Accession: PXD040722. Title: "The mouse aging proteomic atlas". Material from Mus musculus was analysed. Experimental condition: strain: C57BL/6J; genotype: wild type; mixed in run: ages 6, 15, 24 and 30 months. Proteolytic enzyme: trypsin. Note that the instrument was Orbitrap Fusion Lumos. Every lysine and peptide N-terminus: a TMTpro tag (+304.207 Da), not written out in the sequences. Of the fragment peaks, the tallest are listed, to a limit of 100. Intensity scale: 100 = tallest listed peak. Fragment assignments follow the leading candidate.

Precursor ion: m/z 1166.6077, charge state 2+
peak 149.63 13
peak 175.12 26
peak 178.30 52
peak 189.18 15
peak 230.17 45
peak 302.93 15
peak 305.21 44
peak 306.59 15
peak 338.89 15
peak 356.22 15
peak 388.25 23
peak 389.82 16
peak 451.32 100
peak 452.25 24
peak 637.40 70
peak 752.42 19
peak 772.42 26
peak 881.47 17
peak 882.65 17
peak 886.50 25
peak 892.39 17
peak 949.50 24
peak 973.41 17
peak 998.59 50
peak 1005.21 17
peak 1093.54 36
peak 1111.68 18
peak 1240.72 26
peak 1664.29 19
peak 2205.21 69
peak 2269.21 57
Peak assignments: 451.32 (y1 +K) | 637.40 (y2 +W) | 752.42 (y3 +D) | 881.47 (y4 +E) | 452.25 (b1 +M[+15.9949]) | 949.50 (b6) | 772.42 (b5-CH4SO) | 998.59 (b7-CH4SO) | 356.22 (int ELL) | 305.21 (cleaved tag)
Proposed sequence: M[+15.9949]GPTELLIEM[+15.9949]EDWK
How sure: high, 90%
Calculated mass: 2331.1988 Da; Source protein: Fibrinogen beta chain (Fgb, Q8K0E8); Position in protein: 325-338; Protein's organism: Mus musculus; Measured neutral mass: 2331.201 Da; Order not shown by the fragments: G2-L6, L7-M10